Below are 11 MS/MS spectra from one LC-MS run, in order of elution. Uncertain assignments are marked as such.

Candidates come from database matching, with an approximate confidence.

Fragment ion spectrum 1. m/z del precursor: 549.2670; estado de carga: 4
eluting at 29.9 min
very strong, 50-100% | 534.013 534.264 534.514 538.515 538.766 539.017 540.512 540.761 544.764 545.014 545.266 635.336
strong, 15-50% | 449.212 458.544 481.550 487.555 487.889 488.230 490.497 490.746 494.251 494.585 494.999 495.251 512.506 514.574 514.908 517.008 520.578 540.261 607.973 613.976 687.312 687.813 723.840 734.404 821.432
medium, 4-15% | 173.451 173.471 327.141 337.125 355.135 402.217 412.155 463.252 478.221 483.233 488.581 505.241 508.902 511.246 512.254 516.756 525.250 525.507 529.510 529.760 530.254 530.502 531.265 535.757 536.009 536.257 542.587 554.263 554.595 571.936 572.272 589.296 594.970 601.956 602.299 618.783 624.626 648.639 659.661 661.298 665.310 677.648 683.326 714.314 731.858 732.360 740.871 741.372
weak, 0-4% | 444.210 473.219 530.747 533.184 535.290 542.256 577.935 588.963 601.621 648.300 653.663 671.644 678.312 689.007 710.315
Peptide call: [Carbamyl]-SSHGSSKPQEAPHSVTAASASK (confidence 30%)
What each peak is: 545.266 is prec-NH3^4+i, 635.336 is y7, 545.014 is prec-NH3^4, 544.764 is prec-H2O^4, 458.544 is b13^3, 487.889 is b14^3+i, 487.555 is b14^3, 613.976 is y19^3, 821.432 is y9, 495.251 is y20^4+i, 734.404 is y8, 494.585 is y15^3+i, 687.813 is b13^2+i, 520.578 is b15^3, 517.008 is y21^4+i, 687.312 is b13^2, 494.999 is y20^4, 494.251 is y15^3, 516.756 is y21^4, 463.252 is y5, 355.135 is b3, 714.314 is b7, 618.783 is b12^2, 741.372 is y15^2+i, 740.871 is y15^2, 554.595 is b16^3+i, 601.956 is b18^3+i, 732.360 is y15-NH3^2, 554.263 is b16^3, 402.217 is y9-H2O^2, 594.970 is y18^3, 659.661 is y20^3, 683.326 is b21^3, 327.141 is a3, 412.155 is b4, 337.125 is b3-H2O, 731.858 is y15-H2O^2, 577.935 is b17^3, 678.312 is b13-H2O^2, 601.621 is b18^3

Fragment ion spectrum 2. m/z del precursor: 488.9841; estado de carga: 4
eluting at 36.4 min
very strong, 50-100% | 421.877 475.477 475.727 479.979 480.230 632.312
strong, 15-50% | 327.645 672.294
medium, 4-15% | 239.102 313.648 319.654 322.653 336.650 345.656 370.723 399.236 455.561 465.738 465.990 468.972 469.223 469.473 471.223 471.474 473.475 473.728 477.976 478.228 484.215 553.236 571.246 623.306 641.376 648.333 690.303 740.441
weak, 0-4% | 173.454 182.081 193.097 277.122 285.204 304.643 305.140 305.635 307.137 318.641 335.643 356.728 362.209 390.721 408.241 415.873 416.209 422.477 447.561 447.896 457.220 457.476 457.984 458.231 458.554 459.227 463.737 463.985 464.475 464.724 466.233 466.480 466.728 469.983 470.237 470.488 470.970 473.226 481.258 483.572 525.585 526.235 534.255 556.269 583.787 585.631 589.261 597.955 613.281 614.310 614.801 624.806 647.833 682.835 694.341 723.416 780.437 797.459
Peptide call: EN[Deamidated]RTSTPVRSPGGSTMM[Oxidation]K (confidence 50%) or EN[Deamidated]RTSTPVRSPGGSTM[Oxidation]MK (confidence 30%)
The fragments leave the site open.
What each peak is (best match): 632.312 is y12^2, 421.877 is y12^3, 672.294 is b6-H2O, 690.303 is b6, 345.656 is b6^2, 336.650 is b6-H2O^2, 455.561 is y13^3, 571.246 is b5-H2O, 484.215 is b4-H2O, 623.306 is y12-H2O^2, 583.787 is y11^2, 526.235 is y4, 589.261 is b5, 682.835 is y13^2, 447.561 is b13^3, 534.255 is y10^2, 307.137 is y5^2, 277.122 is y2-NH3, 556.269 is b10-H2O^2, 335.643 is y6^2

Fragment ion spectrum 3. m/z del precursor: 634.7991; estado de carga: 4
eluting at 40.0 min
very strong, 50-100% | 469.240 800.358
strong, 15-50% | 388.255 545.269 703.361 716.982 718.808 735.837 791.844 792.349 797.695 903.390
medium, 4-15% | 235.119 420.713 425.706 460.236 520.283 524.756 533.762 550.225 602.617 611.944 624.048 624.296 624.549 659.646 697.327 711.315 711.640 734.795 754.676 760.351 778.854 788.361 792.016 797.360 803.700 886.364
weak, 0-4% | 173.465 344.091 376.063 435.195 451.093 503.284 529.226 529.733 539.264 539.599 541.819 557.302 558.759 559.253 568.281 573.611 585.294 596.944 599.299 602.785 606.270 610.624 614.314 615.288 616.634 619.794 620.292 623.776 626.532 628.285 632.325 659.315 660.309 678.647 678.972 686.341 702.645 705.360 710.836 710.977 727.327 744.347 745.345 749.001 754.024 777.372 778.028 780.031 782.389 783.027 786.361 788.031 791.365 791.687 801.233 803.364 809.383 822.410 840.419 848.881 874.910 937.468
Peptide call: unidentified

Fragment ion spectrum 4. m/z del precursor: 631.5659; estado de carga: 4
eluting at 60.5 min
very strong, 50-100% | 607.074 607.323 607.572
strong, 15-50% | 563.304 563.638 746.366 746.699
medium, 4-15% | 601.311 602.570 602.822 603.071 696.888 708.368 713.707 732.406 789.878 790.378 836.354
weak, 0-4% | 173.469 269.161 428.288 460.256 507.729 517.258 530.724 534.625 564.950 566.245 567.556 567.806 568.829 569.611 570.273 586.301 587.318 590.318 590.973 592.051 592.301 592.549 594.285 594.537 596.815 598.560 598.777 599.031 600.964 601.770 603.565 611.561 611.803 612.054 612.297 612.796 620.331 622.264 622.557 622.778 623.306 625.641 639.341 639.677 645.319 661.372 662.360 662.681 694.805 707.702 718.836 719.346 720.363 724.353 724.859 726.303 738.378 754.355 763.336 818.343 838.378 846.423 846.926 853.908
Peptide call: GT[Phospho]KPGSLDSHAAGQPLPRPSVSQR (confidence 40%) or GTKPGS[Phospho]LDSHAAGQPLPRPSVSQR (confidence 25%)
The fragments leave the site open.
What each peak is (best match): 607.323 is prec-H3PO4^4+i, 607.572 is prec-H3PO4^4+2i, 607.074 is prec-H3PO4^4, 563.638 is y16^3+i, 563.304 is y16^3, 732.406 is y14^2, 696.888 is y13^2, 836.354 is b8, 661.372 is y12^2, 738.378 is b8-H3PO4, 639.677 is y18^3+i, 568.829 is y10^2, 639.341 is y18^3, 517.258 is b11-H3PO4^2, 566.245 is b11^2, 269.161 is b3-H3PO4, 818.343 is b8-H2O, 530.724 is b10^2, 645.319 is b14-H3PO4^2

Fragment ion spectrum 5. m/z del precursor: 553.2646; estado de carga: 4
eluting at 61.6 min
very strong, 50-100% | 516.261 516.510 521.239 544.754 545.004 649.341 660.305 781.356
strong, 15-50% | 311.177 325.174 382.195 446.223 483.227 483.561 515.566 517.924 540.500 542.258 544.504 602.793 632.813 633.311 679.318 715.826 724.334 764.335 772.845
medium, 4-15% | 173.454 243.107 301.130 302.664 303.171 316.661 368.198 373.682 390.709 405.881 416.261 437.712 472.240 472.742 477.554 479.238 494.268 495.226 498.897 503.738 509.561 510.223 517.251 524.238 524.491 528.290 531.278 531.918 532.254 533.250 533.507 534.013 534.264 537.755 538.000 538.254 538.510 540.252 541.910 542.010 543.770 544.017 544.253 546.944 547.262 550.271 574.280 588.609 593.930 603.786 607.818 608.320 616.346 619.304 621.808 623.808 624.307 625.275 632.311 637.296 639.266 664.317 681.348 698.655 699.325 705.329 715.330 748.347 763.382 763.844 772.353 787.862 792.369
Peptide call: GAHVNAVNQN[Deamidated]GC[Carbamidomethyl]TPLHYAASK (confidence 90%)
Formula: C93H144N30O31S | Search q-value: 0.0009 | From protein: 26S proteasome non-ATPase regulatory subunit 10 (Psmd10, Q9Z2X2) | Taxon: Mus musculus
What each peak is: 660.305 is y12^2, 521.239 is y14^3, 649.341 is b7, 781.356 is y14^2, 446.223 is b9^2, 724.334 is y13^2, 772.845 is y14-NH3^2, 325.174 is b7^2, 483.561 is y13^3+i, 382.195 is b8^2, 483.227 is y13^3, 715.826 is y13-NH3^2, 602.793 is y11^2, 763.382 is b8, 316.661 is b7-NH3^2, 437.712 is b9-NH3^2, 533.250 is b6-NH3, 550.271 is b6, 301.130 is internal-HY, 373.682 is b8-NH3^2, 574.280 is y10^2, 772.353 is y14-H2O^2, 532.254 is b11^2, 715.330 is y13-H2O^2, 632.311 is b7-NH3, 494.268 is y9^2, 495.226 is b10-NH3^2, 479.238 is b5, 503.738 is b10^2, 243.107 is internal-NQ

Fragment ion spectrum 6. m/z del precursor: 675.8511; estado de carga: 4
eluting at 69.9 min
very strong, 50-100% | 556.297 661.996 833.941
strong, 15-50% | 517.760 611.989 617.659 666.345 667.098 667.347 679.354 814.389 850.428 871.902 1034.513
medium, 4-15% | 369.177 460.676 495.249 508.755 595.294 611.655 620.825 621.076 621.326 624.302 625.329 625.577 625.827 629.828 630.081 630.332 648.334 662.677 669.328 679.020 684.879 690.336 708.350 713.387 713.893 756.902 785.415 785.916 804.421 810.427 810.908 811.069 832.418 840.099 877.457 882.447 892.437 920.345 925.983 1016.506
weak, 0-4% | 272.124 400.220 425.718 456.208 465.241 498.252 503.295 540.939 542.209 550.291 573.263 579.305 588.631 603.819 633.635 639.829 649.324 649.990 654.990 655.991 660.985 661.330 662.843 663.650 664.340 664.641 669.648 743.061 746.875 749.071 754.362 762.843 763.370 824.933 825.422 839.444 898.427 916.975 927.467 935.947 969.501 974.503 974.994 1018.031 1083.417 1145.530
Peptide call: SPSPSPLPSPSPGSGPSAGPRRPFQQK (confidence 98%)
Formula: C118H186N36O37 | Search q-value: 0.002 | From protein: SH3 and multiple ankyrin repeat domains protein 3 (Shank3, Q4ACU6) | Taxon: Mus musculus
What each peak is: 556.297 is y16^3, 833.941 is y16^2, 617.659 is y18^3, 850.428 is b9, 1034.513 is b11, 666.345 is b7, 679.354 is y20^3+i, 679.020 is y20^3, 925.983 is y18^2, 785.916 is y15^2+i, 785.415 is y15^2, 877.457 is y17^2, 832.418 is b9-H2O, 630.332 is y25^4+2i, 630.081 is y25^4+i, 1016.506 is b11-H2O, 684.879 is y12^2, 756.902 is y14^2, 810.427 is y24^3, 629.828 is y25^4, 713.893 is y13^2+i, 648.334 is b7-H2O, 713.387 is y13^2, 369.177 is b4, 916.975 is y18-H2O^2, 969.501 is y19^2, 749.071 is y22^3, 456.208 is b5, 1018.031 is y20^2, 839.444 is y25^3, 272.124 is b3, 825.422 is y16-NH3^2, 824.933 is y16-H2O^2

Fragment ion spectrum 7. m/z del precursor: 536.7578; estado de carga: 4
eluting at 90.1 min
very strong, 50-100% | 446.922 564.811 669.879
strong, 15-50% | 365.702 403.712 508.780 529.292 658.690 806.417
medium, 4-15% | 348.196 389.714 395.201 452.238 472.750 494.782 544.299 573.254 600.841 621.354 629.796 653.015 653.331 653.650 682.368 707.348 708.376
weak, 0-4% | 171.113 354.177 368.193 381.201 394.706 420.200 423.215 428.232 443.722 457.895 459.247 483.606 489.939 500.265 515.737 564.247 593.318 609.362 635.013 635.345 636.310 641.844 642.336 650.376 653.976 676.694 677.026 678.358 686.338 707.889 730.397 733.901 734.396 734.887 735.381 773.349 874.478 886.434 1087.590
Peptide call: no peptide assigned

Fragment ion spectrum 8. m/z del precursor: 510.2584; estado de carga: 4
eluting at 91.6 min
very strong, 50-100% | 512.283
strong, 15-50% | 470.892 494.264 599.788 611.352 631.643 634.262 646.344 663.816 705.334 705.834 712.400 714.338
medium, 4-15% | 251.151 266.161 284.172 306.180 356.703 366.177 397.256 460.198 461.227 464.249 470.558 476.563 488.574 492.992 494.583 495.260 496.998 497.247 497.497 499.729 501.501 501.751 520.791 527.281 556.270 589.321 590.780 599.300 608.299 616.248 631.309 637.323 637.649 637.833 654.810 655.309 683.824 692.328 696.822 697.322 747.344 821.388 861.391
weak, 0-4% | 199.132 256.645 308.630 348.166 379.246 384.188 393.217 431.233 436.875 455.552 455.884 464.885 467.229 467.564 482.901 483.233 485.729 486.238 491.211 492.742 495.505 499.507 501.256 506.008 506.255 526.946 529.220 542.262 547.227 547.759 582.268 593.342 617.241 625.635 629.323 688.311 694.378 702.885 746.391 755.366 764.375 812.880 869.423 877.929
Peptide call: [Carbamyl]-RMESSINHISQTVDIHK (confidence 80%)
What each peak is: 512.283 is y4, 714.338 is b12^2, 705.834 is b12-H2O^2+i, 705.334 is b12-H2O^2, 663.816 is b11^2, 611.352 is y5, 634.262 is b5, 712.400 is y6, 631.643 is b16^3+i, 646.344 is y11^2, 599.788 is b10^2, 556.270 is b9^2, 655.309 is b11-NH3^2, 631.309 is b16^3, 397.256 is y3, 590.780 is b10-H2O^2, 654.810 is b11-H2O^2, 499.729 is b8^2, 366.177 is internal-DIH, 476.563 is b12^3, 460.198 is b3, 589.321 is y10^2, 495.260 is y4-NH3, 616.248 is b5-H2O, 821.388 is b14^2, 306.180 is y5^2, 747.344 is b6, 520.791 is y9^2, 637.833 is y11-NH3^2, 284.172 is y2, 861.391 is b7, 266.161 is y2-H2O, 356.703 is y6^2, 527.281 is y14^3+i, 251.151 is internal-HI, 464.249 is y8^2, 617.241 is b5-NH3, 547.227 is b4, 526.946 is y14^3, 702.885 is y12^2, 256.645 is y4^2, 547.759 is b9-NH3^2, 506.255 is prec-NH3^4+i, 812.880 is b14-NH3^2, 529.220 is b4-H2O, 431.233 is y11^3, 379.246 is y3-H2O, 491.211 is b8-NH3^2, 506.008 is prec-NH3^4, 877.929 is b15^2, 199.132 is y3^2, 755.366 is b13-NH3^2, 393.217 is y10^3, 308.630 is b5-H2O^2, 593.342 is y5-H2O, 869.423 is b15-NH3^2

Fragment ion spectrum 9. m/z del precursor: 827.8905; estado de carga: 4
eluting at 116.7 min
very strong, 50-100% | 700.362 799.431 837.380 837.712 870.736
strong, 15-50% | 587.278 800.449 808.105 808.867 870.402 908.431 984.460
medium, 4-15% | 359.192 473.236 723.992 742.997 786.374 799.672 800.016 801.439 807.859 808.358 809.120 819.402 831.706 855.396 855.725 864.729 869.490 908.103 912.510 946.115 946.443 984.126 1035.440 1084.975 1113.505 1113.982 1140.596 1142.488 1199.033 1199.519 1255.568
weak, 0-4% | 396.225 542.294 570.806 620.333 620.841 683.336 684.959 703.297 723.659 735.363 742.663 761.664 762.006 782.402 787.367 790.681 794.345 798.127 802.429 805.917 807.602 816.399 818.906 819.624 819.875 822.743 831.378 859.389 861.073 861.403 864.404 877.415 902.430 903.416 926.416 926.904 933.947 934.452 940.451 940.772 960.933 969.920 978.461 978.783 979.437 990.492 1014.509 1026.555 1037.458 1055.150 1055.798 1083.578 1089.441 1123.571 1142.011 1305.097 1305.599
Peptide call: WRMNN[Deamidated]GDVDLTNDRYSMVGGNLVINNPDK (confidence 80%) or WRMN[Deamidated]NGDVDLTNDRYSMVGGNLVINNPDK (confidence 15%)
The fragments leave the site open.
From protein: Contactin-1 (Cntn1, P12960) | Taxon: Mus musculus
What each peak is (best match): 837.712 is b22^3+i, 700.362 is y6, 799.431 is y7, 837.380 is b22^3, 870.736 is b23^3+i, 870.402 is b23^3, 984.460 is b26^3+i, 587.278 is y5, 908.431 is b24^3+i, 1035.440 is b17^2, 984.126 is b26^3, 1084.975 is b18^2, 908.103 is b24^3, 1199.033 is b21^2, 473.236 is y4, 359.192 is y3, 799.672 is b21^3, 1255.568 is b22^2, 1140.596 is y11, 912.510 is y8, 946.115 is b25^3, 723.992 is b18^3+i, 1113.505 is b19^2, 683.336 is y6-NH3, 782.402 is y7-NH3, 1305.599 is b23^2+i, 1123.571 is y11-NH3, 1142.011 is b20^2, 1083.578 is y10, 723.659 is b18^3, 969.920 is b16^2, 926.416 is b15^2, 960.933 is b16-H2O^2, 570.806 is y11^2, 1026.555 is y9, 1089.441 is b9, 542.294 is y10^2, 742.663 is b19^3, 703.297 is b5, 1305.097 is b23^2, 761.664 is b20^3, 620.333 is y12^2

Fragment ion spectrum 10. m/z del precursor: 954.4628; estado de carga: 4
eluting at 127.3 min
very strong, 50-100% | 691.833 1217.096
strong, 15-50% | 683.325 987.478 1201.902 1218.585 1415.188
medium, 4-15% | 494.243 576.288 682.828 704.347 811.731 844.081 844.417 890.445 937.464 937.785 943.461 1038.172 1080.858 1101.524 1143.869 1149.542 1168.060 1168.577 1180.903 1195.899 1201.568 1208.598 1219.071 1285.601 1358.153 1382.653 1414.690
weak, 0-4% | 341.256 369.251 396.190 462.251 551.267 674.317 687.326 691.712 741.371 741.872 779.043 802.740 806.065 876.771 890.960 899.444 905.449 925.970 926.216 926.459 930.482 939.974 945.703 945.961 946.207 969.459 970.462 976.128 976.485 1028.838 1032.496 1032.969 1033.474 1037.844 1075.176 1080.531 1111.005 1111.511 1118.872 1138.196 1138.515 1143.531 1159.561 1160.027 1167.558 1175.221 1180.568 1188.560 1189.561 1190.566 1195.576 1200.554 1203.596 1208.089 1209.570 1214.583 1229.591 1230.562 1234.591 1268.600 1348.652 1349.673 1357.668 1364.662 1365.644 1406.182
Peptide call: IVGVPLELEQSTHRHT[Phospho]PETEVPPSNPWQNWTR (confidence 65%) or IVGVPLELEQS[Phospho]THRHTPETEVPPSNPWQNWTR (confidence 10%) or IVGVPLELEQST[Phospho]HRHTPETEVPPSNPWQNWTR (confidence 5%)
The fragments leave the site open.
From protein: Leucine-rich repeat-containing protein 7 (Lrrc7, Q80TE7) | Taxon: Mus musculus
What each peak is (best match): 691.833 is y11^2, 1217.096 is b21^2, 1201.902 is y30^3+i, 987.478 is y7, 1415.188 is b25^2+i, 683.325 is y11-NH3^2, 494.243 is y7^2, 1201.568 is y30^3, 1149.542 is y28^3, 682.828 is y11-H2O^2, 1414.690 is b25^2, 844.417 is b22^3+i, 704.347 is y5, 1080.858 is b28^3+i, 943.461 is b25^3, 811.731 is b21^3, 1382.653 is y11, 1285.601 is y10, 576.288 is y4, 1208.598 is b21-NH3^2, 1168.060 is b20^2+i, 844.081 is b22^3, 1180.903 is b30^3+i, 1101.524 is y8, 1167.558 is b20^2, 551.267 is y8^2, 369.251 is b4, 1080.531 is b28^3, 1190.566 is y9+2i, 341.256 is a4, 1208.089 is b21-H2O^2, 1189.561 is y9+i, 1357.668 is b24^2, 905.449 is b24^3, 970.462 is y7-NH3, 1406.182 is b25-NH3^2, 1188.560 is y9, 1348.652 is b24-H2O^2, 1365.644 is y11-NH3, 396.190 is internal-PPSN, 1364.662 is y11-H2O, 741.371 is y12^2, 741.872 is y12^2+i, 969.459 is y16^2, 1234.591 is y31^3, 687.326 is y5-NH3, 1268.600 is y10-NH3, 462.251 is y3, 1037.844 is b27^3, 1180.568 is b30^3

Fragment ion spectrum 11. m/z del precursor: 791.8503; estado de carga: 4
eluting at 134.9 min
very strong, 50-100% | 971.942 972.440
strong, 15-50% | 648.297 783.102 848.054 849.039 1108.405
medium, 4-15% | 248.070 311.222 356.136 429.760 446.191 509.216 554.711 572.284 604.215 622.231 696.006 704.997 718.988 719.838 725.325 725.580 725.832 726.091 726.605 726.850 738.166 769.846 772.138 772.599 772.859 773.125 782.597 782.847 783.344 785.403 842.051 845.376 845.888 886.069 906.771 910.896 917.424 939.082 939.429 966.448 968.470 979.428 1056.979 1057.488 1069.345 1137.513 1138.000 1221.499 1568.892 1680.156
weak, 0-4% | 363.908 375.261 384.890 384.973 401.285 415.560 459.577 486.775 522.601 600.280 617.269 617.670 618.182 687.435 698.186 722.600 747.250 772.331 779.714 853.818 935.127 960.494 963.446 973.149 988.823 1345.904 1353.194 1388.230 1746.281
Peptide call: C[Carbamidomethyl]STC[Carbamidomethyl]LPATC[Carbamidomethyl]GLPAEYATHFTEAFC[Carbamidomethyl]RDK selected as M+1 (confidence 45%)
What each peak is: 972.440 is y16^2+i, 971.942 is y16^2, 848.054 is y22^3, 648.297 is y16^3, 1108.405 is b10, 622.231 is b5, 1057.488 is y18^2+i, 1056.979 is y18^2, 1221.499 is b11, 604.215 is b5-H2O, 939.082 is y24^3, 248.070 is b2, 704.997 is y18^3, 600.280 is internal-PATC[Carbamidomethyl]GL, 963.446 is y16-NH3^2

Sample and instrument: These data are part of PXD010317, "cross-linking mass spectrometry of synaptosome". Species sampled: Mus musculus. Digestion protease: trypsin. MS/MS on LTQ Orbitrap Elite, fragmentation by CID.